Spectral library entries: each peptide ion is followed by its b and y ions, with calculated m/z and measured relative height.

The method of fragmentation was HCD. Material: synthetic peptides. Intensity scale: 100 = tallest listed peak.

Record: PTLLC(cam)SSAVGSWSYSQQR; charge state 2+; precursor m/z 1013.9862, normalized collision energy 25
* 175.119 -> 5 "y1"
* 199.108 -> 7 "b2"
* 303.178 -> 7 "y2"
* 312.192 -> 11 "b3"
* 425.276 -> 18 "b4"
* 518.268 -> 21 "y4"
* 585.307 -> 11 "b5"
* 681.331 -> 6 "y5"
* 768.363 -> 21 "y6"
* 830.408 -> 11 "b8"
* 858.394 -> 8 "y15 2+"
* 914.936 -> 7 "y16 2+"
* 929.476 -> 31 "b9"
* 954.443 -> 10 "y7"
* 986.498 -> 6 "b10"
* 1041.475 -> 20 "y8"
* 1098.496 -> 100 "y9"
* 1197.565 -> 45 "y10"
* 1268.602 -> 25 "y11"
* 1355.634 -> 20 "y12"
* 1442.666 -> 34 "y13"
* 1602.697 -> 50 "y14"
* 1715.781 -> 11 "y15"

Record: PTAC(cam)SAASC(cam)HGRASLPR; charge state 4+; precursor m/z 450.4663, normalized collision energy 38
* 175.119 -> 58 "y1"
* 199.108 -> 23 "b2"
* 270.145 -> 17 "b3"
* 272.172 -> 26 "y2"
* 298.507 -> 4 "y8 3+"
* 350.217 -> 2 "y6 2+"
* 351.851 -> 2 "y9 3+"
* 378.727 -> 30 "y7 2+"
* 380.861 -> 3 "y10 3+"
* 385.256 -> 3 "y3"
* 404.540 -> 2 "y11 3+"
* 430.175 -> 17 "b4"
* 447.257 -> 56 "y8 2+"
* 472.288 -> 11 "y4"
* 517.208 -> 14 "b5"
* 527.272 -> 33 "y9 2+"
* 543.325 -> 22 "y5"
* 570.788 -> 97 "y10 2+"
* 606.307 -> 100 "y11 2+"
* 641.825 -> 41 "y12 2+"
* 685.341 -> 74 "y13 2+"
* 765.357 -> 20 "y14 2+"
* 800.875 -> 3 "y15 2+"

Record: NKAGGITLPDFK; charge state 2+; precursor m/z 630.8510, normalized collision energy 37
* 147.113 -> 16 "y1"
* 243.145 -> 21 "b2"
* 294.181 -> 71 "y2"
* 314.182 -> 18 "b3"
* 371.204 -> 2 "b4"
* 409.208 -> 8 "y3"
* 428.225 -> 2 "b5"
* 506.261 -> 100 "y4"
* 541.309 -> 4 "b6"
* 573.830 -> 3 "y11 2+"
* 619.345 -> 9 "y5"
* 642.357 -> 3 "b7"
* 720.393 -> 10 "y6"
* 755.441 -> 4 "b8"
* 833.477 -> 2 "y7"
* 890.498 -> 2 "y8"
* 947.520 -> 14 "y9"
* 967.521 -> 2 "b10"
* 1018.557 -> 13 "y10"

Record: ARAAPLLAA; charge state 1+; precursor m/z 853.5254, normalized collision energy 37
* 228.146 -> 33 "b2"
* 274.176 -> 10 "y3"
* 299.183 -> 22 "b3"
* 370.220 -> 30 "b4"
* 484.313 -> 36 "y5"
* 580.357 -> 9 "b6"
* 693.441 -> 15 "b7"
* 764.478 -> 16 "b8"
* 782.488 -> 100 "y8"

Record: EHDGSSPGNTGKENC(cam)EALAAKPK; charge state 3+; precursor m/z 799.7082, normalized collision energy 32
* 147.113 -> 9 "y1"
* 244.166 -> 100 "y2"
* 267.109 -> 67 "b2"
* 372.261 -> 17 "y3"
* 382.136 -> 21 "b3"
* 439.157 -> 4 "b4"
* 443.298 -> 10 "y4"
* 494.268 -> 1 "y9 2+"
* 514.335 -> 15 "y5"
* 526.189 -> 9 "b5"
* 551.290 -> 3 "y10 2+"
* 584.255 -> 1 "b12 2+"
* 613.221 -> 16 "b6"
* 627.419 -> 6 "y6"
* 648.776 -> 3 "b13 2+"
* 679.858 -> 3 "y12 2+"
* 698.456 -> 10 "y7"
* 705.798 -> 2 "b14 2+"
* 708.369 -> 7 "y13 2+"
* 710.274 -> 1 "b7"
* 758.893 -> 6 "y14 2+"
* 767.295 -> 3 "b8"
* 785.813 -> 3 "b15 2+"
* 815.914 -> 3 "y15 2+"
* 827.499 -> 7 "y8"
* 844.425 -> 4 "y16 2+"
* 850.334 -> 4 "b16 2+"
* 881.338 -> 5 "b9"
* 885.853 -> 9 "b17 2+"
* 892.952 -> 55 "y17 2+"
* 936.468 -> 17 "y18 2+"
* 942.395 -> 3 "b18 2+"
* 977.913 -> 6 "b19 2+"
* 979.984 -> 8 "y19 2+"
* 982.386 -> 4 "b10"
* 987.529 -> 7 "y9"
* 1008.494 -> 24 "y20 2+"
* 1013.432 -> 7 "b20 2+"
* 1039.408 -> 5 "b11"
* 1066.008 -> 42 "y21 2+"
* 1077.479 -> 2 "b21 2+"
* 1101.572 -> 12 "y10"
* 1230.615 -> 12 "y11"
* 1415.731 -> 5 "y13"
* 1516.779 -> 2 "y14"

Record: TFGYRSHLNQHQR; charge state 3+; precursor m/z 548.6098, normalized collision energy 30
* 175.119 -> 8 "y1"
* 249.123 -> 7 "b2"
* 303.178 -> 3 "y2"
* 341.673 -> 4 "y5 2+"
* 398.215 -> 4 "y6 2+"
* 425.204 -> 13 "b7 2+"
* 440.236 -> 12 "y3"
* 538.767 -> 3 "b9 2+"
* 568.295 -> 4 "y4"
* 669.842 -> 4 "y10 2+"
* 682.338 -> 24 "y5"
* 698.353 -> 100 "y11 2+"
* 771.887 -> 21 "y12 2+"
* 795.422 -> 4 "y6"
* 849.400 -> 13 "b7"

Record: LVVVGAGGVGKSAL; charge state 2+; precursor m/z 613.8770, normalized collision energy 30
* 132.102 -> 7 "y1"
* 203.139 -> 4 "y2"
* 213.160 -> 100 "b2"
* 312.228 -> 67 "b3"
* 411.297 -> 7 "b4"
* 418.266 -> 5 "y4"
* 458.267 -> 4 "y11 2+"
* 468.318 -> 5 "b5"
* 469.295 -> 2 "b11 2+"
* 475.287 -> 18 "y5"
* 507.801 -> 5 "y12 2+"
* 512.811 -> 2 "b12 2+"
* 539.355 -> 2 "b6"
* 574.356 -> 5 "y6"
* 631.377 -> 10 "y7"
* 688.399 -> 29 "y8"
* 759.436 -> 14 "y9"
* 816.457 -> 68 "y10"
* 915.526 -> 36 "y11"
* 1014.594 -> 23 "y12"
* 1024.615 -> 3 "b12"
* 1095.652 -> 3 "b13"

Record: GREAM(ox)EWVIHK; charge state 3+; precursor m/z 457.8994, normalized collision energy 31
* 147.113 -> 31 "y1"
* 207.608 -> 2 "b4 2+"
* 214.130 -> 4 "b2"
* 248.666 -> 8 "y4 2+"
* 281.126 -> 21 "b5 2+"
* 284.172 -> 82 "y2"
* 341.705 -> 15 "y5 2+"
* 343.172 -> 11 "b3"
* 345.647 -> 13 "b6 2+"
* 397.256 -> 61 "y3"
* 414.210 -> 75 "b4"
* 438.687 -> 14 "b7 2+"
* 496.324 -> 100 "y4"
* 561.245 -> 55 "b5"
* 682.404 -> 50 "y5"
* 690.288 -> 98 "b6"
* 811.446 -> 29 "y6"
* 876.367 -> 17 "b7"
* 958.482 -> 2 "y7"
* 975.435 -> 8 "b8"
* 1088.519 -> 9 "b9"

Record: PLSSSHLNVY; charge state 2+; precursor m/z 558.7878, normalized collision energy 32
* 182.081 -> 28 "y1"
* 211.144 -> 33 "b2"
* 281.150 -> 10 "y2"
* 298.176 -> 7 "b3"
* 305.153 -> 20 "b6 2+"
* 361.695 -> 20 "b7 2+"
* 385.208 -> 2 "b4"
* 395.193 -> 1 "y3"
* 410.203 -> 6 "y7 2+"
* 418.717 -> 100 "b8 2+"
* 468.251 -> 11 "b9 2+"
* 472.240 -> 3 "b5"
* 508.277 -> 1 "y4"
* 609.299 -> 27 "b6"
* 645.336 -> 5 "y5"
* 722.383 -> 12 "b7"
* 732.367 -> 3 "y6"
* 819.400 -> 5 "y7"
* 836.426 -> 18 "b8"
* 906.432 -> 25 "y8"
* 935.495 -> 6 "b9"
* 1019.516 -> 11 "y9"

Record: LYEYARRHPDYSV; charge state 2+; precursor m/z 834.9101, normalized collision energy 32
* 205.118 -> 1 "y2"
* 277.155 -> 5 "b2"
* 406.197 -> 3 "b3"
* 476.754 -> 1 "b7 2+"
* 545.283 -> 6 "b8 2+"
* 580.261 -> 9 "y5"
* 593.809 -> 1 "b9 2+"
* 632.315 -> 12 "y10 2+"
* 651.323 -> 100 "b10 2+"
* 696.836 -> 2 "y11 2+"
* 717.320 -> 5 "y6"
* 732.855 -> 3 "b11 2+"
* 776.371 -> 5 "b12 2+"
* 778.368 -> 2 "y12 2+"
* 796.399 -> 3 "b6"
* 873.421 -> 2 "y7"
* 952.500 -> 4 "b7"